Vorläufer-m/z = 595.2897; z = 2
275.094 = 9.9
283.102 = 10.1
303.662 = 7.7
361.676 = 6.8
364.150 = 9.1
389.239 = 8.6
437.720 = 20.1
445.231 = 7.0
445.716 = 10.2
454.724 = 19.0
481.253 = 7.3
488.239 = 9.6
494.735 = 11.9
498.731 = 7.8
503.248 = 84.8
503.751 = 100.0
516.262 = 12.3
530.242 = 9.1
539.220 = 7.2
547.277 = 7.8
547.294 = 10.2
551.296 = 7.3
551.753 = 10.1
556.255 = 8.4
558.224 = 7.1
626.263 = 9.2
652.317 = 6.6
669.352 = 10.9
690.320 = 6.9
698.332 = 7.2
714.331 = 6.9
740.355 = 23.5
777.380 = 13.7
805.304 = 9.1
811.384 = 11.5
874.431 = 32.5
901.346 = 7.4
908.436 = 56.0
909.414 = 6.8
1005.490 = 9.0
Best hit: PSPPAHSGFHR
Probability correct: 0.99
Elemental formula: C53H76N18O14 | Monoisotopic mass: 1188.5788 Da | Precursor mass error: -11.8 ppm | Matched intensity: 55% | Residues whose order the peaks leave open: P1-S2, H6-S7, G8-R11
Peak annotations: [(361.676, "y6-H2O(2+)"), (445.716, "y8-H2O(2+)"), (454.724, "y8(2+)"), (494.735, "y9-NH3(2+)"), (503.248, "y9(2+)"), (503.751, "y9(2+)+i"), (516.262, "y4"), (740.355, "y6"), (811.384, "y7"), (908.436, "y8"), (1005.490, "y9")]

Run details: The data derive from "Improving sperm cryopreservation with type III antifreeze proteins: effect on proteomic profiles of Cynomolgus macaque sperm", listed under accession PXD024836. Experimental condition: organism: Macaca fascicularis; material: sperm. The peptides come from proteins digested with trypsin. The mass spectrometer used for acquisition was timsTOF Pro.